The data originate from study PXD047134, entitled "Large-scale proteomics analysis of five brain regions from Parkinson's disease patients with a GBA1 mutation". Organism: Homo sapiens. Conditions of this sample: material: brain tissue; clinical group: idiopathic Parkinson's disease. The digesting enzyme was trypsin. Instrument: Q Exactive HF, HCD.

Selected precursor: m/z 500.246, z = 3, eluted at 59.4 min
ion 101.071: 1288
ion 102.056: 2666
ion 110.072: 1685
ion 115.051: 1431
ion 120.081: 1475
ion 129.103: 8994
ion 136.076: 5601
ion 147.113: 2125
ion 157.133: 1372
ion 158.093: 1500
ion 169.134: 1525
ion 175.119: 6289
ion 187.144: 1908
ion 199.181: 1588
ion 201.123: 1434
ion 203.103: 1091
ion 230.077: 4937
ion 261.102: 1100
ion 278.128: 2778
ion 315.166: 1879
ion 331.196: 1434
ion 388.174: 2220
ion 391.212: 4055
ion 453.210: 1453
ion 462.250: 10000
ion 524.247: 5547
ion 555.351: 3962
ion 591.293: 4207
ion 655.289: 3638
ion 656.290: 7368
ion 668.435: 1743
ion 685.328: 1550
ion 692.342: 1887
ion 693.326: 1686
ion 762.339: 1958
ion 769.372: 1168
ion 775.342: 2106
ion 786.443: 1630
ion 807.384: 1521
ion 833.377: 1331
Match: IKETYGDTEAICR 0.99
Formula: C63H103N17O23S
Theoretical neutral mass: 1497.7133 Da
Protein match: Plasma membrane calcium-transporting ATPase 2 (ATP2B2, Q01814)
Location: 46-58
Residues whose order the peaks leave open: K2-D7
Peak labels:
- y1, 175.119
- y2, 278.128
- y3, 391.212
- y4, 462.250
- y5, 591.293
- y6, 692.342
- y12++, 693.326
- b7, 807.384
- y1-NH3, 158.093
- y2-NH3, 261.102
- imm(E), 102.056
- imm(Y), 136.076